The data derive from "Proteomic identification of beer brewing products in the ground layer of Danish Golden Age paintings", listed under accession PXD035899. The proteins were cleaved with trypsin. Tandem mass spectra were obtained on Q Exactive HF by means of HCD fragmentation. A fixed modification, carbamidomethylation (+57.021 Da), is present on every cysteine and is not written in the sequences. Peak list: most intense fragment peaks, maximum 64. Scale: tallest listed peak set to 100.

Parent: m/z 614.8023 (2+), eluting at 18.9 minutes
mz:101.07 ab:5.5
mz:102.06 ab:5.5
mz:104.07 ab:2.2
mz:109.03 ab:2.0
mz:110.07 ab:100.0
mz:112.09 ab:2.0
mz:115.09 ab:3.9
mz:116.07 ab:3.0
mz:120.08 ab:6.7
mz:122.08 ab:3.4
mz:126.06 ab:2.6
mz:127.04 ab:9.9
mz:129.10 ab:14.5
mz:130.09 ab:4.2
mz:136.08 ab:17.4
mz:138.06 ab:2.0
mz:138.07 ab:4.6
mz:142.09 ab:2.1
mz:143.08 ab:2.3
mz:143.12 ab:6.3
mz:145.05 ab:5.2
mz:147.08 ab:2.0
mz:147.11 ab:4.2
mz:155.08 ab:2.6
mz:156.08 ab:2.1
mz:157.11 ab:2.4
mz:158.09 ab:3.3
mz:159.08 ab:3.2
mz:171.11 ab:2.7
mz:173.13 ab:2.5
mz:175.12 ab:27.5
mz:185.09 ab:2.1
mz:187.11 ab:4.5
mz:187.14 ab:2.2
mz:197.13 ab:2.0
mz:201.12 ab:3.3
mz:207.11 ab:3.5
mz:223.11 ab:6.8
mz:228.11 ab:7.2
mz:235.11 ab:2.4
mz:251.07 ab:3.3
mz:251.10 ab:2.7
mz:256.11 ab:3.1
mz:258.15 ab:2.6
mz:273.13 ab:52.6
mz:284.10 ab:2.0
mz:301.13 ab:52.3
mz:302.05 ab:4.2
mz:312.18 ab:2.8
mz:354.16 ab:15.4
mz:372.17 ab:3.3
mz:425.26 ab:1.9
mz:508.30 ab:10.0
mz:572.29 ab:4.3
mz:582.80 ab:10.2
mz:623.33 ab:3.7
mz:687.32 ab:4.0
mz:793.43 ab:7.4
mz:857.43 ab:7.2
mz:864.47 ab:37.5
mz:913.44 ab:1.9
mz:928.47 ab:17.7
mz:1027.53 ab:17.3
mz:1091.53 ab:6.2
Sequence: HYAGIDM(+15.99)LHR
Probability: 99%
Molecular formula: C53H81N17O15S
Theoretical neutral mass: 1227.5819 Da
Precursor mass error: +6.6 ppm
Intensity explained: 75%
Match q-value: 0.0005
Taxon: Saccharomyces cerevisiae
Neutral mass: 1227.590 Da
Explained peaks: 175.12 (y1+); 312.18 (y2+); 425.26 (y3+); 572.29 (y4+); 687.32 (y5+); 857.43 (y7+); 928.47 (y8+); 1091.53 (y9+); 301.13 (b2+); 372.17 (b3+); 157.11 (y1-H2O+); 158.09 (y1-NH3+); 508.30 (y4-CH4SO+); 623.33 (y5-CH4SO+); 793.43 (y7-CH4SO+); 864.47 (y8-CH4SO+); 1027.53 (y9-CH4SO+); 354.16 (b3-H2O+); 273.13 (a2+); 582.80 (parent-CH4SO++); 143.12 (int GI-CO); 171.11 (int GI); 207.11 (int YA-CO); 235.11 (int YA); 110.07 (imm H); 112.09 (imm R-NH3); 136.08 (imm Y)